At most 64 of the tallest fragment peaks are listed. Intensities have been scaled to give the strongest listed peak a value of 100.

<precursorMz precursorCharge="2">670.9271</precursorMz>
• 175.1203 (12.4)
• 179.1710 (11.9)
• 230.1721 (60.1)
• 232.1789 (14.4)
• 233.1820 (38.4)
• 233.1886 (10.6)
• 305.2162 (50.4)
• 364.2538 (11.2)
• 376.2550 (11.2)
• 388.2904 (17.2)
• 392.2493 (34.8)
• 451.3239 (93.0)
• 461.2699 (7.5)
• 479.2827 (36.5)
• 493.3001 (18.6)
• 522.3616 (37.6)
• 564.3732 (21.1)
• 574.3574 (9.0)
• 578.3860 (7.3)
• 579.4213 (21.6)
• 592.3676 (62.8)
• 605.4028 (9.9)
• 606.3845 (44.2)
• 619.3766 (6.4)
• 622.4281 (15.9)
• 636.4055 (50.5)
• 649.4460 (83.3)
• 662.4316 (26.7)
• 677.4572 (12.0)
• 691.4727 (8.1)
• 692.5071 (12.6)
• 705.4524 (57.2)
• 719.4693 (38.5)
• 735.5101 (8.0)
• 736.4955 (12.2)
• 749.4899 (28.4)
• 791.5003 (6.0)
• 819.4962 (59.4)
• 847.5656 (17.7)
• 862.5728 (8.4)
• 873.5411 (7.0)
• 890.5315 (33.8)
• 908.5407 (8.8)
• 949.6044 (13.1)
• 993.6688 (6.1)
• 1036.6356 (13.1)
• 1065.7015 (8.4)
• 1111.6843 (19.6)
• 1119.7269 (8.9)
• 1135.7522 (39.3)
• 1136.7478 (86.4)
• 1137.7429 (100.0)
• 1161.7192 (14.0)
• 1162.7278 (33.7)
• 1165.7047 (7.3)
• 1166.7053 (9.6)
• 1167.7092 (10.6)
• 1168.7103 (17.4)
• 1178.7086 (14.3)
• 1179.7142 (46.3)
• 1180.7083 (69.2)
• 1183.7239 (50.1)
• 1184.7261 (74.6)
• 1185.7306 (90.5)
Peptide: (+304.21)-SSLLNAK(+304.21) (prob. 50%) or (+304.21)-SSILNAK(+304.21) (prob. 50%)
Fragment annotation, assuming the first: 305.2162 (cleaved tag), 364.2538 (a(1)), 392.2493 (b(1)), 451.3239 (y(1)), 461.2699 (b(2)-H2O), 479.2827 (b(2)), 522.3616 (y(2)), 564.3732 (a(3)), 574.3574 (b(3)-H2O), 592.3676 (b(3)), 619.3766 (y(3)-NH3), 636.4055 (y(3)), 677.4572 (a(4)), 705.4524 (b(4)), 749.4899 (y(4)), 791.5003 (a(5)), 819.4962 (b(5)), 862.5728 (y(5)), 890.5315 (b(6)), 949.6044 (y(6))

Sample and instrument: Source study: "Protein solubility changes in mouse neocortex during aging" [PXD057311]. Species: Mus musculus. Conditions of this sample: run type: fraction series; material: neocortex; fraction: basic pH fraction 20. The enzyme used for digestion was trypsin. The peptide ions were fragmented by HCD; the mass spectrometer was Orbitrap Exploris 480.